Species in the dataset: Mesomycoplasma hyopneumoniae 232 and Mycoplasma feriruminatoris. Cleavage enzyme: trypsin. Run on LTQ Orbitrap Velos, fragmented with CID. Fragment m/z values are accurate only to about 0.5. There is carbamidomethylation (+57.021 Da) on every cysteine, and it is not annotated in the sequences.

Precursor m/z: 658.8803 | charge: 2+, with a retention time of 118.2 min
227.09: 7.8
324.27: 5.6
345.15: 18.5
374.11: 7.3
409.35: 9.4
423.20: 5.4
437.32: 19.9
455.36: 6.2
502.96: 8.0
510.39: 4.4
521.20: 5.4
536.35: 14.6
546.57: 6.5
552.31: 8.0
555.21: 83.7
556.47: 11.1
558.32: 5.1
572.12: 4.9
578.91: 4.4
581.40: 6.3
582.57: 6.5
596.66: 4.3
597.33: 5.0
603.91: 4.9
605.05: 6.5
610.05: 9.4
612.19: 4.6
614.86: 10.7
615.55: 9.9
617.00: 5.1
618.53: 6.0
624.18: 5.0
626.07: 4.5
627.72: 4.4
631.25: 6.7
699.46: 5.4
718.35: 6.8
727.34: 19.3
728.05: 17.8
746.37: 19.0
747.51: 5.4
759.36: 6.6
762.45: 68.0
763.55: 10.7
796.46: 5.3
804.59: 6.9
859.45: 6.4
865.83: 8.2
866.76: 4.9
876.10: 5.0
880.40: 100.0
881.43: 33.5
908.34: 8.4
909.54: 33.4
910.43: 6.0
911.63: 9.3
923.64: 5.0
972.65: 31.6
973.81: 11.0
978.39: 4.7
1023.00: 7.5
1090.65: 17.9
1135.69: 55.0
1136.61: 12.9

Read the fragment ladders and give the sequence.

Since the precursor at m/z 658.8803 has charge 2+, its neutral mass is 1315.746 Da.

In the y series, reading runs from the C-terminus and begins at water plus a proton (19.018):
y2 345.15: +326.13 = a mass that would fit Y + Y
y4 555.21: +210.06 = a mass that would fit L/I + P
y? 880.40: +325.19 = a gap, not read here
y? 1090.65: +210.25 = a mass that would fit L/I + P
The gap from the last y ion to the whole peptide (MH+) is 226.10, which corresponds to a mass that would fit E + P, or L/I + L/I

b series (read from the N-terminus; start 1.007, a proton):
b2 227.09: +226.08 = a mass that would fit E + P, or L/I + L/I
b3 324.27: +97.18 = P
b4 437.32: +113.05 = L/I
b? 762.45: +325.13 = a gap, not read here
b? 859.45: +97.00 = P
b? 972.65: +113.20 = L/I
b? 1135.69: +163.04 = Y
MH+ - H2O - last b ion: 163.05 = Y

Putting the steps together: <gap 226.08>PL<gap 325.13>PLYY. This is not a full sequence. Leu and Ile weigh the same, so both are written L.

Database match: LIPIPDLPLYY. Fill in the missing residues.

The gap of 226.08 is LI, calculated 226.168.
The gap of 325.13 is PDL, calculated 325.164.
Its calculated mass is 1315.743 Da, and the precursor gives 1315.746.

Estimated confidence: 99%
What each peak is: 227.09 = b2+ | 324.27 = b3+ | 345.15 = y2+ | 409.35 = a4+ | 437.32 = b4+ | 555.21 = y4+ | 762.45 = b7+ | 763.55 = b7+ 13C | 859.45 = b8+ | 880.40 = y7+ | 881.43 = y7+ 13C | 972.65 = b9+ | 973.81 = b9+ 13C | 1090.65 = y9+ | 1135.69 = b10+ | 1136.61 = b10+ 13C